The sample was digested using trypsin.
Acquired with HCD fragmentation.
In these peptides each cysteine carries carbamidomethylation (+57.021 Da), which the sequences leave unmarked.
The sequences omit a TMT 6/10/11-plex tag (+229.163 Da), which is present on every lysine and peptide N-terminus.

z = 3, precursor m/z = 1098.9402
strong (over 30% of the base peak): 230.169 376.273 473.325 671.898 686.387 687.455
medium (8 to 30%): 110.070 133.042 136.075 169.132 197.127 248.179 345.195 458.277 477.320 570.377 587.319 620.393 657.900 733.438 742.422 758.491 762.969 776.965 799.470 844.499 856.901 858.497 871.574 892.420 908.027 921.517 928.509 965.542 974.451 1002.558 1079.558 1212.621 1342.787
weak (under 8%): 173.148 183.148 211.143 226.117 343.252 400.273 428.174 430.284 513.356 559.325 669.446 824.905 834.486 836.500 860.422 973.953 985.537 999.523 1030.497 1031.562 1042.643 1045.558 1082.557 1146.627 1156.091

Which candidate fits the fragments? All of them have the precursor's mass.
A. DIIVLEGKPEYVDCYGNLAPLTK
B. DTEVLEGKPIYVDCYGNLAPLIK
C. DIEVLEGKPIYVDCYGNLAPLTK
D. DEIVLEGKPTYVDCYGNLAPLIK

C, namely DIEVLEGKPIYVDCYGNLAPLTK. The b and y ion matches total 14 for A, 2 for B, 21 for C and 9 for D.

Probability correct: 0.99
Peak identities: [(133.042, "imm C(cam)"), (136.075, "imm Y"), (183.148, "int PI-CO"), (211.143, "int PI"), (230.169, "tag ion"), (345.195, "b1"), (376.273, "y1"), (430.284, "a2"), (458.277, "b2"), (477.320, "y2"), (559.325, "a3"), (587.319, "b3"), (669.446, "y4-H2O"), (671.898, "b8 2+"), (686.387, "b4"), (687.455, "y4"), (758.491, "y5"), (776.965, "b10 2+"), (799.470, "b5"), (858.497, "b11 2+"), (871.574, "y6"), (908.027, "b12 2+"), (928.509, "b6"), (965.542, "b13 2+"), (985.537, "b7"), (1042.643, "y8"), (1045.558, "b14 2+"), (1146.627, "y16-H2O 2+"), (1212.621, "b17 2+"), (1342.787, "b8")]